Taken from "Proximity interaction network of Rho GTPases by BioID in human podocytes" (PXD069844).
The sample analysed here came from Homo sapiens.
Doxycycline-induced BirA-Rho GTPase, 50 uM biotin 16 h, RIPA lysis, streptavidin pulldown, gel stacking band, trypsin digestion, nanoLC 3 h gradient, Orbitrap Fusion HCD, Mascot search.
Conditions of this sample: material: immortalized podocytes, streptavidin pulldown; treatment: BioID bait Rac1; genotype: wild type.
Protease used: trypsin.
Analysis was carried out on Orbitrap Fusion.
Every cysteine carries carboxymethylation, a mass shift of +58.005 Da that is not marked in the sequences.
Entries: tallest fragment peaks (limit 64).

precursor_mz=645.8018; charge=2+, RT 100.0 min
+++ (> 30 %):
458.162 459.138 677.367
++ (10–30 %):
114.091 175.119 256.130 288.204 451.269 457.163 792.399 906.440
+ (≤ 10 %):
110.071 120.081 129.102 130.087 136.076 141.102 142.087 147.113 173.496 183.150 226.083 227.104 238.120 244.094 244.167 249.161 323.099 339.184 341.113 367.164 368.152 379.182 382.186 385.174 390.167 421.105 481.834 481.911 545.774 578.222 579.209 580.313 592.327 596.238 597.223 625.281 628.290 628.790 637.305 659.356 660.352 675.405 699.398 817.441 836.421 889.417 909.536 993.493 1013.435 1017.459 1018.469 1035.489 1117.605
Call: [+27.9949]-INENDPEYIR
Chance of being right: 70%
Close rivals: anything else - 30%
Measured neutral mass: 1289.589 Da
What each peak is: a1 114.09, Imm-Y 136.08, b1 142.09, y1 175.12, internal NE-H2O 226.08, internal PE 227.10, b2-H2O 238.12, internal NE 244.09, b2 256.13, y2 288.20, y5^2 339.18, b3-H2O 367.16, b3-NH3 368.15, b3 385.17, internal PEY 390.17, y3 451.27, y4 580.31, b5-H2O 596.24, b5-NH3 597.22, y5-H2O 659.36, y5 677.37, y6 792.40, y7-NH3 889.42, y7 906.44, y8-H2O 1017.46, y8-NH3 1018.47, y8 1035.49